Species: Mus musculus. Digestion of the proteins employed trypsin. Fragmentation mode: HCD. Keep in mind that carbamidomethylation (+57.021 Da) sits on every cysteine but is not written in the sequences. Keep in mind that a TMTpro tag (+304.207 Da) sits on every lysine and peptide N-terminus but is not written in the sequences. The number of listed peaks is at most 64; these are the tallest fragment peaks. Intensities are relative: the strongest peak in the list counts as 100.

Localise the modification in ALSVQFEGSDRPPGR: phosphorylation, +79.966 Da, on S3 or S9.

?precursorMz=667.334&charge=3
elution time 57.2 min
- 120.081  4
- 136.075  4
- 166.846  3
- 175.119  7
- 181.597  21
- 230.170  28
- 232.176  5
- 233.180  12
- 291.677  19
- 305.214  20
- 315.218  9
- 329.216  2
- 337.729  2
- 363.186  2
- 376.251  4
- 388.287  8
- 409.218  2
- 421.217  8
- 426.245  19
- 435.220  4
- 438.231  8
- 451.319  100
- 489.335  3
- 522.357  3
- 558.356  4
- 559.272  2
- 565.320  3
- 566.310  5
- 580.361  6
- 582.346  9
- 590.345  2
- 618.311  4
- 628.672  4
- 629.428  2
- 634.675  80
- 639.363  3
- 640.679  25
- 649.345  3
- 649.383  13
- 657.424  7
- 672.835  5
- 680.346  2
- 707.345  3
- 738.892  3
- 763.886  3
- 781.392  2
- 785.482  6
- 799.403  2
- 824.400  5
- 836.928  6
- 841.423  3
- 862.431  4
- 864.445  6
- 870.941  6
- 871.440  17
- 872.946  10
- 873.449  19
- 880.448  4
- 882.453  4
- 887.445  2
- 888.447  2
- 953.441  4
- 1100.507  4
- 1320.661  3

The modification lies on S3, hence ALS(ph)VQFEGSDRPPGR. The assignment to S3 agrees with y8(2+) at 421.217, y12(2+) at 672.835 and y8 at 841.423, while the assignment to S9 does not.

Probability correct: 99%
Fragment annotation: 634.675 [prec-H3PO4(3+)] | 305.214 [cleaved tag] | 291.677 [y5(2+)] | 426.245 [y4] | 582.346 [y5] | 421.217 [y8(2+)] | 657.424 [b4-H3PO4] | 175.119 [y1] | 785.482 [b5-H3PO4] | 824.400 [y8-NH3] | 672.835 [y12(2+)] | 1100.507 [y10-NH3] | 558.356 [b3-H3PO4] | 376.251 [b1] | 953.441 [y9-NH3] | 120.081 [F immonium] | 763.886 [y14-H3PO4(2+)] | 841.423 [y8] | 565.320 [y5-NH3] | 489.335 [b2] | 738.892 [b11-H3PO4(2+)] | 707.345 [y13-H3PO4(2+)] | 1320.661 [b10-H3PO4] | 680.346 [y6-NH3] | 559.272 [y10(2+)] | 409.218 [y4-NH3]